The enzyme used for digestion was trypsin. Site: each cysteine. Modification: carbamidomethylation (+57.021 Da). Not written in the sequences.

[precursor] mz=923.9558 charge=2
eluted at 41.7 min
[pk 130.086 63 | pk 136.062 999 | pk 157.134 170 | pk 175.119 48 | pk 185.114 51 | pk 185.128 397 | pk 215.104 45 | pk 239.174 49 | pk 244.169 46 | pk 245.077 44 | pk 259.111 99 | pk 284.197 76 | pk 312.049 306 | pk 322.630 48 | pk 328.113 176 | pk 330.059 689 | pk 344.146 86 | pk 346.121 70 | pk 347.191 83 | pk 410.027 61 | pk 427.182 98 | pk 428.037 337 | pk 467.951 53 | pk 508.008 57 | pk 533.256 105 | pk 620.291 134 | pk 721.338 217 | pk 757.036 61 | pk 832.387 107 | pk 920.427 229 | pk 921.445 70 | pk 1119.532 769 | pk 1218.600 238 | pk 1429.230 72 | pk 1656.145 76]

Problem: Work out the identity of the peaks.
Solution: 347.191 y3, 533.256 y5, 620.291 y6, 721.338 y7, 920.427 y9, 1119.532 y11, 1218.600 y12, 185.128 b2, 284.197 b3, 130.086 y1-NH3, 157.134 a2, 344.146 int(VDE)

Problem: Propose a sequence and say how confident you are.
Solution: ALVDETVAQAQTSGEAEK
Match probability: 99%
Other candidates: none found

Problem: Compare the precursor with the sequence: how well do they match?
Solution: With a calculated m/z of 923.9551, the error comes to +0.8 ppm.